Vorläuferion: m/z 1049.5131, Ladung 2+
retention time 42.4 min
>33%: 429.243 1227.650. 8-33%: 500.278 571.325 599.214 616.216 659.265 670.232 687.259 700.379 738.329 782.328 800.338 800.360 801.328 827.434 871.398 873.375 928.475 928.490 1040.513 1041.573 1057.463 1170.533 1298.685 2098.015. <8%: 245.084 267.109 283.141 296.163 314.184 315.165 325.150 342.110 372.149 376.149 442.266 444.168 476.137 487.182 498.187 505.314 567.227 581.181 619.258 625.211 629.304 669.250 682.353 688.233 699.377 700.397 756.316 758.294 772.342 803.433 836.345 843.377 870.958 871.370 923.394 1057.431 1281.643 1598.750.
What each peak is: y4 at 429.243, y5 +A at 500.278, y6 +A at 571.325, y7 +Q at 699.377, y8 +Q at 827.434, y9 +T at 928.490, y10 +L at 1041.573, y11 +W at 1227.650, y12 +A at 1298.685, b5 at 487.182, b6 +E at 616.216, b7 +A at 687.259, b8 +L at 800.338, b9 +A at 871.370, b10 +W at 1057.463, b11 +L at 1170.533, b15 at 1598.750, y3-H2O at 314.184, y3-NH3 at 315.165, y7-NH3 at 682.353, y12-NH3 at 1281.643, b7-H2O at 669.250, b7-NH3 at 670.232, b8-H2O at 782.328, a7 at 659.265, a8 at 772.342, precursor-H2O 2+ at 1040.513, precursor at 2098.015, int(APN) at 283.141, int(GADQ) at 372.149
Possible sequences:
#1 DGADQEALAWLTQQAAPNAK, probability 0.98
Formula: C90H140N26O32
Precursor mass error: -0.5 ppm
Cleavages seen: 12 of 19
Protein: Pyrimidine monooxygenase RutA (rutA, B8H1Q4)
Species: Caulobacter vibrioides
Neutral mass: 2097.012 Da

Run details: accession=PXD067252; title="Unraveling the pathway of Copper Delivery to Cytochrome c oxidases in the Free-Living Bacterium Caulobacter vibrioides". The sample comes from Caulobacter vibrioides NA1000. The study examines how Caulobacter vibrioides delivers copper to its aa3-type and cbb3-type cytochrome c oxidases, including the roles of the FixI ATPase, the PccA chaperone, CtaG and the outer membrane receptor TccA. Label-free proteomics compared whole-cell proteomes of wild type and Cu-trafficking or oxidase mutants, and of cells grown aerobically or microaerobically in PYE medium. Conditions of this sample: strain: NA1000; material: whole cells. Digestion protease: trypsin. The mass spectrometer used for acquisition was timsTOF Pro.